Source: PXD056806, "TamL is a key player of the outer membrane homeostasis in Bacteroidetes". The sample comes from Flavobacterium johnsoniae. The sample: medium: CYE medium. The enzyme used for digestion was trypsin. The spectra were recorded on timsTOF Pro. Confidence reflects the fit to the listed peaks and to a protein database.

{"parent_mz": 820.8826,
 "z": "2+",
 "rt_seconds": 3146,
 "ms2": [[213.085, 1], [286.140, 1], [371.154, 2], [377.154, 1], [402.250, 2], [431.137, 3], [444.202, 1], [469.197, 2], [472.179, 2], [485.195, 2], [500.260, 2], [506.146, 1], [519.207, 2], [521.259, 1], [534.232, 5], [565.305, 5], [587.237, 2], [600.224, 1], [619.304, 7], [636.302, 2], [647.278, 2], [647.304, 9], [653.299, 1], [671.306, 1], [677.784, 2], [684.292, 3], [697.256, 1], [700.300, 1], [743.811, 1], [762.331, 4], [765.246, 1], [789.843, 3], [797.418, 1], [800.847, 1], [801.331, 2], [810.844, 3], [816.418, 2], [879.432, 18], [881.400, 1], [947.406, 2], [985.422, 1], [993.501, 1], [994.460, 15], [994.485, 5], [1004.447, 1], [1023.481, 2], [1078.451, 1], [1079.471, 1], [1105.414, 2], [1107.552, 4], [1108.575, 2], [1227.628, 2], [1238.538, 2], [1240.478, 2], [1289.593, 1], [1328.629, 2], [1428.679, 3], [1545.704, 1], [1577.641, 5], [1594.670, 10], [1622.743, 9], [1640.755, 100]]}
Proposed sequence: YTC[Carbamidomethyl]IIIDDDEIDR
Estimated confidence: moderate
Peak assignments: {"647.304": "y5", "762.331": "y6", "879.432": "b7", "994.460": "b8", "1238.538": "b10", "1640.755": "parent"}